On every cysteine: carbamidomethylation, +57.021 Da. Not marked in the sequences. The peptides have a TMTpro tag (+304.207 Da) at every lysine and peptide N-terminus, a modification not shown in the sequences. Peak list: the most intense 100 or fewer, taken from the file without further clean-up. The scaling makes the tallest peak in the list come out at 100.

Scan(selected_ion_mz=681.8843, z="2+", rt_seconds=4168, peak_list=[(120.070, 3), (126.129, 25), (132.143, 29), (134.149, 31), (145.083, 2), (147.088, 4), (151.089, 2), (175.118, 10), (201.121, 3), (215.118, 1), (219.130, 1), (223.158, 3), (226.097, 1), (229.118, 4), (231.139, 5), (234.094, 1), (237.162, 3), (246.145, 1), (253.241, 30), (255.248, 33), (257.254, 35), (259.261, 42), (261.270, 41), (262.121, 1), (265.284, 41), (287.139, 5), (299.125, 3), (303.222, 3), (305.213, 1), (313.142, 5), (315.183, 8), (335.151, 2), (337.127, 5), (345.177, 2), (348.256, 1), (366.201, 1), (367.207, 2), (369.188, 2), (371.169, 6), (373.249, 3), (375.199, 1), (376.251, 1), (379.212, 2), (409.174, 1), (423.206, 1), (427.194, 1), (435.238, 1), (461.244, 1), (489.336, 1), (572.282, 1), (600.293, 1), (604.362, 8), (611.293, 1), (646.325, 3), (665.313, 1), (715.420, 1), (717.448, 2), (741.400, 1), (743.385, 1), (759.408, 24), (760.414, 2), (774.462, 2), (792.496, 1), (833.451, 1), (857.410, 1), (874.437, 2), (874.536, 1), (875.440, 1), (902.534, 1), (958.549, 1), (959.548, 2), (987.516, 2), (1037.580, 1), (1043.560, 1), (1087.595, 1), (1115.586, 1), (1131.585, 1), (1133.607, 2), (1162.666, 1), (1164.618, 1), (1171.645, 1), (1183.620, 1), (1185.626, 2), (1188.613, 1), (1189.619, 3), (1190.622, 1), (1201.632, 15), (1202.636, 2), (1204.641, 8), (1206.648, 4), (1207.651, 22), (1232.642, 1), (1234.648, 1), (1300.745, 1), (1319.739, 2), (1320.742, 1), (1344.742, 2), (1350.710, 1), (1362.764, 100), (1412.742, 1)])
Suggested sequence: AIDLGQGQTR (0.90)
Chemical formula: C51[13C]7H100N16[15N]2O19; Theoretical neutral mass: 1361.7588 Da; Precursor mass error: -3.5 ppm; Matched intensity: 39%; Backbone bonds with an ion: 9 of 9; Observed mass: 1361.754 Da
Marked peaks: 126.129 = reporter ion, 132.143 = reporter ion, 134.149 = reporter ion, 175.118 = y1, 305.213 = whole tag, 348.256 = a1, 376.251 = b1, 461.244 = y4, 489.336 = b2, 572.282 = y5-NH3, 604.362 = b3, 646.325 = y6, 717.448 = b4, 741.400 = y7-H2O, 759.408 = y7, 760.414 = y7 isotope, 774.462 = b5, 857.410 = y8-NH3, 874.437 = y8, 874.536 = a6, 875.440 = y8 isotope, 902.534 = b6, 959.548 = b7, 987.516 = y9, 1087.595 = b8, 1362.764 = p

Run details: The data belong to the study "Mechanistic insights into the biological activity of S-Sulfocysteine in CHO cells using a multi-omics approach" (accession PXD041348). The sample was prepared from Cricetulus griseus. Experimental condition: run type: fraction series; strain: CHO-K1 GS; material: cells; extract: tryptic peptides, high pH reversed-phase fraction; fraction: fraction 3. The proteins had been digested by trypsin. Instrument for these spectra: timsTOF Pro.